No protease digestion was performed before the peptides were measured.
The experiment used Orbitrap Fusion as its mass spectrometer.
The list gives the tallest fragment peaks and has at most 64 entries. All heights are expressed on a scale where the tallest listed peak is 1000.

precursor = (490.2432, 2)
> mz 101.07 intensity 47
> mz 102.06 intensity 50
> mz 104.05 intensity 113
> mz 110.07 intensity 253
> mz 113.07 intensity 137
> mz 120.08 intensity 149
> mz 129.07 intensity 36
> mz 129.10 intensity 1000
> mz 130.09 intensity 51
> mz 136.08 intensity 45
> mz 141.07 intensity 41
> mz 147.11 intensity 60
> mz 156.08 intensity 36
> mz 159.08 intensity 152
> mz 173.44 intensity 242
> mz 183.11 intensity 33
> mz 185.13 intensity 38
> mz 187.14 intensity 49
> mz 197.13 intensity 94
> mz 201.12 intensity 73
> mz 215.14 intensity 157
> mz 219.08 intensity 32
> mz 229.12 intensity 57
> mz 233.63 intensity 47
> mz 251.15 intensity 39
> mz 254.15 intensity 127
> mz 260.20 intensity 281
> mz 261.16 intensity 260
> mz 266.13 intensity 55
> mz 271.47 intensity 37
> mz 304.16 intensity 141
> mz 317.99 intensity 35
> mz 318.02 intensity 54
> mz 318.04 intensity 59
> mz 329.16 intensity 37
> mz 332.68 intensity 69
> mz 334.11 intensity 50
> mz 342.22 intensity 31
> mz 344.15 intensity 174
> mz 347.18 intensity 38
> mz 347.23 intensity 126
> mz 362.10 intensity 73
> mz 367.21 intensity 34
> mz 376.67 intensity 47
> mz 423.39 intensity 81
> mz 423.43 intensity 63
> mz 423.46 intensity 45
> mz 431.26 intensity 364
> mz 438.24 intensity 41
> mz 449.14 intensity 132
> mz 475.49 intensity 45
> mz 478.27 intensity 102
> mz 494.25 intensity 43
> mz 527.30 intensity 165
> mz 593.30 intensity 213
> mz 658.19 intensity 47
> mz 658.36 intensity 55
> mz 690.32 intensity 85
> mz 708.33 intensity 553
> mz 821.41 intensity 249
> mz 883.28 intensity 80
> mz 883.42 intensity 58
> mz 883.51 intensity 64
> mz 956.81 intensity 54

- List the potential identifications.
  #1 GTIDDMSKL 99%

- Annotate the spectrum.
  260.20: y2, 347.23: y3, 478.27: y4, 593.30: y5, 708.33: y6, 821.41: y7, 159.08: b2, 690.32: y6-H2O, 141.07: b2-H2O, 254.15: b3-H2O, 329.16: int(MSK-H2O), 334.11: int(DMS), 344.15: int(IDD), 347.18: int(MSK), 362.10: int(DDM), 449.14: int(DDMS), 104.05: imm(M)